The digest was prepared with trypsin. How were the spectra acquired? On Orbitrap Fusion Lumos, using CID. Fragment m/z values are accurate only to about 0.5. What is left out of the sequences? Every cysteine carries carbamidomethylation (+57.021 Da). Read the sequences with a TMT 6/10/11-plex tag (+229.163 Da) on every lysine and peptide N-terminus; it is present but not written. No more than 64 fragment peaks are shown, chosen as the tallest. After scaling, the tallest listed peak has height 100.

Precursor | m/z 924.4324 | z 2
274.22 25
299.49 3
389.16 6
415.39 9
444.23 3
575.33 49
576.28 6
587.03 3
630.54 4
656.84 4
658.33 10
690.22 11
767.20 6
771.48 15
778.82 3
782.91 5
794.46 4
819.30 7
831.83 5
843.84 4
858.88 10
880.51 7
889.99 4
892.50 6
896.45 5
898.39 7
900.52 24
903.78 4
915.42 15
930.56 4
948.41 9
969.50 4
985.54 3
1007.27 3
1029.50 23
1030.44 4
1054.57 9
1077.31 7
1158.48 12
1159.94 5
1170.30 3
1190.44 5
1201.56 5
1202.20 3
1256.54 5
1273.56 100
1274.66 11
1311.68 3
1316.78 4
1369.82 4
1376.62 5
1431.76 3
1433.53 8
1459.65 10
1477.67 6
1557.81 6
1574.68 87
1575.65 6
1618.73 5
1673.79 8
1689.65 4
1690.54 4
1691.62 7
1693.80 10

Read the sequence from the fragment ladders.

The precursor, m/z 924.4324 with charge state 2+, has neutral mass 1846.850 Da.

y ladder as read from the C-terminus, with water plus a proton (19.018) as the base:
y2 274.22: +255.20 = a mass that would fit R + V
y3 389.16: +114.94 = D
y 575.33: +186.17 = a mass that would fit W, or A + D, or E + G, or S + V
y 690.22: +114.89 = D
y 819.30: +129.08 = E
y 948.41: +129.11 = E
y 1077.31: +128.90 = E
y 1190.44: +113.13 = L/I
y 1376.62: +186.18 = W
y 1433.53: +56.91 = G
What is left from the last y ion to MH+: 414.33 = a mass that would fit A + N, or G + Q, after taking off the terminal +229.16

From the N-terminus, the b series, with one proton (1.007) as its origin:
b2 415.39: +414.38 = a mass that would fit A + N, or G + Q, after taking off the terminal +229.16
b4 658.33: +242.94 = a mass that would fit D + Q, or E + N, or G + W, or R + S
b5 771.48: +113.15 = L/I
b6 900.52: +129.04 = E
b7 1029.50: +128.98 = E
b8 1158.48: +128.98 = E
b9 1273.56: +115.08 = D
b 1459.65: +186.09 = a mass that would fit W, or A + D, or E + G, or S + V
b 1574.68: +115.03 = D
b 1673.79: +99.11 = V
(MH+ - H2O) less the final b ion: 156.06 = R

The steps fix [414.38 Da]GWLEEED[186.09 Da]DVR, where a mass stands for residues that they leave open. I and L are not distinguished.

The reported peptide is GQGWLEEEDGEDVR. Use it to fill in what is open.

The gap of 414.38 is [+229.1629]-GQ, calculated 414.243.
The gap of 186.09 is GE, calculated 186.064.
Its calculated mass is 1846.854 Da, and the precursor gives 1846.850.

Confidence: confident, 99%
Annotation: 274.22 y(2), 389.16 y(3), 415.39 b(2), 444.23 a(3), 575.33 y(5), 576.28 y(5) iso1, 658.33 b(4), 690.22 y(6), 771.48 b(5), 819.30 y(7), 900.52 b(6), 915.42 p-18^2, 948.41 y(8), 1029.50 b(7), 1030.44 b(7) iso1, 1077.31 y(9), 1158.48 b(8), 1190.44 y(10), 1256.54 b(9)-17, 1273.56 b(9), 1274.66 b(9) iso1, 1376.62 y(11), 1433.53 y(12), 1459.65 b(11), 1574.68 b(12), 1575.65 b(12) iso1, 1673.79 b(13)